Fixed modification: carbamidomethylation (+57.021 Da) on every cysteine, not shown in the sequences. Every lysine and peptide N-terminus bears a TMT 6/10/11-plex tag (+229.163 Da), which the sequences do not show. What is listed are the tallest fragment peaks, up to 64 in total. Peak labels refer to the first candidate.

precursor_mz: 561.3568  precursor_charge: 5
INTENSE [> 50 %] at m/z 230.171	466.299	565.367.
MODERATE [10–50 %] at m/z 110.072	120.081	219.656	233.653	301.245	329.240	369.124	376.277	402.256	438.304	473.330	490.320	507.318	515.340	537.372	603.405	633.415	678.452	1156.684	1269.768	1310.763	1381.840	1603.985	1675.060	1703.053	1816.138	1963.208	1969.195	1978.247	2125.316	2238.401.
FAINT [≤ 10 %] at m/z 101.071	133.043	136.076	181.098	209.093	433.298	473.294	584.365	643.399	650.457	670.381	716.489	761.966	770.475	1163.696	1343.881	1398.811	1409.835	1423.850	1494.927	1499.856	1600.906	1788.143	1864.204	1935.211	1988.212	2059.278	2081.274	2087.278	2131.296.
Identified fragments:
376.28  y1
490.32  y2
603.41  y3
716.49  y4
1343.88  y8
1864.20  y10
1978.25  y11
2125.32  y12
2238.40  y13
329.24  b1
466.30  b2
233.65  b2++
565.37  b3
678.45  b4
1988.21  b11
2087.28  b12
473.29  y2-NH3
301.25  a1
438.30  a2
537.37  a3
650.46  a4
2059.28  a12
110.07  Imm-H
120.08  Imm-F
136.08  Imm-Y
230.17  cleaved tag
Top hit: VHVIFNYKGKNVLINK, 0.99
Mods: only the fixed ones
Monoisotopic mass: 2801.7455 Da
Precursor error: +0.7 ppm
Share of listed intensity explained: 59%
Cleavages seen: 12 of 15
Protein: Calreticulin (CALR, P27797)
Location: 144-159
Precursor neutral mass: 2801.748 Da
Residues whose order the peaks leave open: Y7-K8, G9-N11

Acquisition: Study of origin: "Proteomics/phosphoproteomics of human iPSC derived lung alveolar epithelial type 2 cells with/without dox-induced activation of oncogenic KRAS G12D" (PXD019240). The sample was prepared from Homo sapiens. Sample details: strain: iPSC line with NKX2-1 GFP and SFTPC tdTomato reporters; material: iPSC-derived alveolar epithelial type 2 cells; genotype: doxycycline-inducible KRAS G12D in AAVS1; extract: whole proteome; tmt mix: doxycycline vs vehicle. Proteins were proteolysed with trypsin. Source instrument: Q Exactive HF-X. Fragment m/z values are singly charged equivalents where a charge could be assigned, and as recorded otherwise.